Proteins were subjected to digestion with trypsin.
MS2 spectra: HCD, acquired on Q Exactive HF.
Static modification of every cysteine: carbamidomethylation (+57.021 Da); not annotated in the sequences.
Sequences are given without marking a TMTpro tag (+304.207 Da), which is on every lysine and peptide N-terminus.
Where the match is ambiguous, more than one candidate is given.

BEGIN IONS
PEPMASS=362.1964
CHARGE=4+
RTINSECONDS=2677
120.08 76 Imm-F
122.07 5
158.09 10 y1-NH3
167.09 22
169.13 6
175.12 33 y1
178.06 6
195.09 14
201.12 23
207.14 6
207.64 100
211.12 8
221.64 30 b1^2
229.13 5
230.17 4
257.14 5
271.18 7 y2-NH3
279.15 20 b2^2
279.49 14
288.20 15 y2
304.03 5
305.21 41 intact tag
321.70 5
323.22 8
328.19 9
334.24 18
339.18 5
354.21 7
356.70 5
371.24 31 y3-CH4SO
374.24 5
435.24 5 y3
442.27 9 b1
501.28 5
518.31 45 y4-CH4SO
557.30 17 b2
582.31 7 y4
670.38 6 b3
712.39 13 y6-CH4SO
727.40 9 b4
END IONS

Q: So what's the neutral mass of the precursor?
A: It comes to 1444.756 Da, via (m/z − 1.00728) × 4.

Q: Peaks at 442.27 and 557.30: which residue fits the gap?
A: With a residue mass of 115.03, aspartate (D) matches the gap of 115.03.

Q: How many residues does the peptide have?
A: 9 amino acid residues.

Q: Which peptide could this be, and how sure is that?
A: HDLGHFM(ox)LR
P(correct): 0.99

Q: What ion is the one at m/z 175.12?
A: m/z 175.12, ion y1, the last residue (R), charge 1+.

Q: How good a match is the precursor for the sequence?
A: The theoretical value, m/z 362.1965, yields a relative error of -0.3 ppm.

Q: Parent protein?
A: Flavin reductase (NADPH) (Blvrb, A0A8I5ZUN1), residues 179 to 187 (not unique: other genes encoding it, 1).